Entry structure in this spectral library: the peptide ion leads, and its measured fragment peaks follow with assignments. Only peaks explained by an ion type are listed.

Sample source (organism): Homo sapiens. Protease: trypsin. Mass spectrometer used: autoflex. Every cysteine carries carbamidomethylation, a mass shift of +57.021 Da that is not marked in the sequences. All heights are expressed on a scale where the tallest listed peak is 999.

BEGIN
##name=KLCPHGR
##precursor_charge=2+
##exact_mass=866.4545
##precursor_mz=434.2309
         Product m/z    RelativeIntensity                  ion
             224.171                   45               b2-H2O
             232.142                   48                   y2
             235.118                   46              int. PH
             352.168                  145               y3-NH3
             369.202                   40                   y3
             385.188                   64               b3-NH3
             402.215                   83                   b3
             425.718                   74      precursor-NH3++
             449.221                   43               y4-NH3
             466.249                  776                   y4
             609.259                   94               y5-NH3
             626.279                  956                   y5
             722.335                  120               y6-NH3
             739.364                  999                   y6
END
Match probability: 0.99